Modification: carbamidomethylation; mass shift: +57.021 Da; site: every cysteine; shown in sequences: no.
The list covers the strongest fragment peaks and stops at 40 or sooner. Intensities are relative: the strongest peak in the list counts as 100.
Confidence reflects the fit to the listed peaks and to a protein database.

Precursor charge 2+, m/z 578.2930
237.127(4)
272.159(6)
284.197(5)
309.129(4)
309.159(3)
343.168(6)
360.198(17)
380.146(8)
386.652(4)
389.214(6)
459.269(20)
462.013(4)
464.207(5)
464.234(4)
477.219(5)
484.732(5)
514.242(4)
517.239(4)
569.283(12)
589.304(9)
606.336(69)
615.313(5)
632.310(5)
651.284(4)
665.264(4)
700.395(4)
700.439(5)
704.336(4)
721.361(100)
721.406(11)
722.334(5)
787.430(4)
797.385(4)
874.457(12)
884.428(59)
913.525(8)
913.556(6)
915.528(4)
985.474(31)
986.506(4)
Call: GLTYDFVGQR
Confidence: 0.99
Mods: none | Formula: C52H78N14O16 | Calculated mass: 1154.5720 Da | Error: -0.5 ppm | Explained intensity: 72% | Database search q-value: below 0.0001 | Protein match: Protein svp26 (svp26, Q1MTR8) | Residues: 126-135 | Species: Schizosaccharomyces pombe | Order not shown by the fragments: G1-L2, G8-R10
Matched peaks: 721.361 [y(6)] | 606.336 [y(5)] | 884.428 [y(7)] | 985.474 [y(8)] | 459.269 [y(4)] | 360.198 [y(3)] | 569.283 [prec-H2O²⁺] | 589.304 [y(5)-NH3] | 380.146 [int TYD] | 272.159 [b(3)] | 343.168 [y(3)-NH3] | 484.732 [y(8)-NH3²⁺] | 704.336 [y(6)-NH3]

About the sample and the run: Sample from Schizosaccharomyces pombe 927. Conditions of this sample: material: mitochondria; extract: anti-cMyc immunoprecipitate. Proteins were proteolysed with trypsin. The data come from timsTOF Pro.